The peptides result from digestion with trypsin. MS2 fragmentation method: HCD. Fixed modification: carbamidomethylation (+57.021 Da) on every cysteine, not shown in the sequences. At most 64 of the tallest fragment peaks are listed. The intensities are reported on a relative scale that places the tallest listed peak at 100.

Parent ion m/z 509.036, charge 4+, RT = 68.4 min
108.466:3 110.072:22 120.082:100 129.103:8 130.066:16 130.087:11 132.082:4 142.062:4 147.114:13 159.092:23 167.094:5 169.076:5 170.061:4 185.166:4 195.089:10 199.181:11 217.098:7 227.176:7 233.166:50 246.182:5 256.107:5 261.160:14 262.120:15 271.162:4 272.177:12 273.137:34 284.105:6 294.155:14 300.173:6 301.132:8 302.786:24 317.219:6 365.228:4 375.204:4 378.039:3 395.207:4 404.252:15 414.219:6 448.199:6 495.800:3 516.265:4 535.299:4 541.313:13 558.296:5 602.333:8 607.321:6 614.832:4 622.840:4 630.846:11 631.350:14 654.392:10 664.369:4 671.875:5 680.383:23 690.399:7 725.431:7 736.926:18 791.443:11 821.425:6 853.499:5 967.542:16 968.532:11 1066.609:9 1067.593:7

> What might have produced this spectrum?
LFNWIVGHVNQALHSAVK - 99%

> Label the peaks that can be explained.
imm. F = 120.082; a2+ = 233.166; internal NW-CO = 273.137; imm. W = 159.092; y13++ = 680.383; imm. H = 110.072; y14++ = 736.926; y9+ = 967.542; y4+ = 404.252; internal FN = 262.120; internal VGH = 294.155; b2+ = 261.160; y12++ iso1 = 631.350; y5+ = 541.313; y1+ = 147.114; internal WI-CO = 272.177; y1-NH3+ = 130.087; y12++ = 630.846; internal GH = 195.089; y6+ = 654.392; y10+ = 1066.609; internal NW = 301.132; y11++ = 602.333; y1-H2O+ = 129.103; y7+ = 725.431; internal FNW = 448.199; y3+ = 317.219; internal WI = 300.173; internal NWI = 414.219; internal GH-CO = 167.094; y2+ = 246.182; y8+ = 853.499; y13-NH3++ = 671.875; b3+ = 375.204; y5++ = 271.162; internal HSAV = 395.207

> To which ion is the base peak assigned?
Ion imm. F is the peak at m/z 120.082: the immonium ion of phenylalanine.

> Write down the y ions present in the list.
y1, y2, y3, y4, y5, y6, y7, y8, y9, y10, y11, y12, y13 and y14.

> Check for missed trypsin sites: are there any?
None.

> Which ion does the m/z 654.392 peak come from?
What appears at m/z 654.392 is y6+, namely the last 6 residues (LHSAVK), charge 1+.